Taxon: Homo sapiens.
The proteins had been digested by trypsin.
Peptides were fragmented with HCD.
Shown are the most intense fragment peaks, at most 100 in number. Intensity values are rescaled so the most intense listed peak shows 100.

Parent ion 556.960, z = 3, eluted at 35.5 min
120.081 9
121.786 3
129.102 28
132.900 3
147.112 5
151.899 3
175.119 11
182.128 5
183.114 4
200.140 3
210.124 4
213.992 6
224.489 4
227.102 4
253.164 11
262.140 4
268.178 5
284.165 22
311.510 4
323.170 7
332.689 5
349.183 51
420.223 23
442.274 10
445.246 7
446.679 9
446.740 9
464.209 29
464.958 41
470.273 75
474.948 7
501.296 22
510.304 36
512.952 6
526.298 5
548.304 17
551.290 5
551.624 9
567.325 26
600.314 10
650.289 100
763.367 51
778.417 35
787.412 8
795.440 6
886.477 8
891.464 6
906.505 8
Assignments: 175.119 is y1, 349.183 is y3, 464.209 is y4, 650.289 is y5, 763.367 is y6, 891.464 is y7, 600.314 is y10 2+, 470.273 is b4, 567.325 is b5, 284.165 is b5 2+, 332.689 is b6 2+, 778.417 is b7, 906.505 is b8, 510.304 is b9 2+, 253.164 is b2-NH3, 445.246 is b8-NH3 2+, 501.296 is b9-H2O 2+, 442.274 is a4, 551.290 is prec-NH3 3+, 227.102 is EP internal, 551.624 is prec-NH3 3+ M+1
Candidate: LRAEPPNKLWDSSR
Assignment confidence: highly likely, 90%
PTMs: none | Molecular formula: C73H117N23O22 | Monoisotopic mass: 1667.8744 Da | Cleavages seen: 9 of 13 | Precursor neutral mass: 1667.858 Da | Residues the ladder does not order: L1-E4